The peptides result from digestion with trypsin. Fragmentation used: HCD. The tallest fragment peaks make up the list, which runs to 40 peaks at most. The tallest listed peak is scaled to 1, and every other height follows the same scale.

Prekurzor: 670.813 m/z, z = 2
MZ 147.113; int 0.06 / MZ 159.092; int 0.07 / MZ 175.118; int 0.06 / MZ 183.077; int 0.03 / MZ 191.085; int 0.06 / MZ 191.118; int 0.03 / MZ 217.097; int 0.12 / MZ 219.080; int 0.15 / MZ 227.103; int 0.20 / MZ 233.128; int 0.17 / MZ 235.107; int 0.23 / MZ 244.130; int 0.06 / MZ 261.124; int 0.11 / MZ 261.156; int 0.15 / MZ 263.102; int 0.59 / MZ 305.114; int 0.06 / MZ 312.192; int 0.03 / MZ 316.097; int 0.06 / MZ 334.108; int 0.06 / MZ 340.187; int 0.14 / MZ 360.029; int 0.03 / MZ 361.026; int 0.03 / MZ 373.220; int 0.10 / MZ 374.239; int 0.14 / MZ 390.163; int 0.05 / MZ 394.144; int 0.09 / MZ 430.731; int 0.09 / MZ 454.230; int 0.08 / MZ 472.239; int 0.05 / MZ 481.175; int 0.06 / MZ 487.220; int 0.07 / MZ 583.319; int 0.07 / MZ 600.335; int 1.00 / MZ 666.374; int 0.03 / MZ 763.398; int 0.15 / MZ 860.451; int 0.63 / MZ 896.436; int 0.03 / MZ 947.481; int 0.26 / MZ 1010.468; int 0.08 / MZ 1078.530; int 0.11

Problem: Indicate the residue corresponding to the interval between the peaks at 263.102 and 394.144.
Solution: The spacing comes out at 131.042. That corresponds to methionine (M), residue mass 131.040.

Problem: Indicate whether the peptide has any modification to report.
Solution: No.

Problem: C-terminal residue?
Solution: Lysine, K.

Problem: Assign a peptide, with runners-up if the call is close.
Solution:
- FDMSPYPEINK	0.99

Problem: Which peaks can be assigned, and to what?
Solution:
m/z 600.34: y5
m/z 860.45: y7
m/z 263.10: b2
m/z 947.48: y8
m/z 235.11: a2
m/z 227.10: internal PE
m/z 233.13: internal PY-CO
m/z 261.16: y2
m/z 763.40: y6
m/z 219.08: internal MS
m/z 340.19: internal PEI
m/z 374.24: y3
m/z 261.12: internal PY
m/z 1078.53: y9
m/z 430.73: y7²⁺
m/z 394.14: b3
m/z 454.23: internal PEIN
m/z 487.22: internal PYPE
m/z 191.09: internal MS-CO
m/z 481.18: b4
m/z 334.11: internal DMS
m/z 316.10: internal DMS-H2O
m/z 244.13: y2-NH3
m/z 147.11: y1
m/z 390.16: internal YPE

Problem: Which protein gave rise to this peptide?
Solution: Gst protein (gst, Q6MHF5, Bdellovibrio bacteriovorus), residues 174 to 184.

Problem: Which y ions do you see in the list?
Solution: y1, y2, y3, y5, y6, y7, y8 and y9.

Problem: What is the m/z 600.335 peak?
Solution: m/z 600.335 = y5; the last 5 residues (PEINK), charge 1+.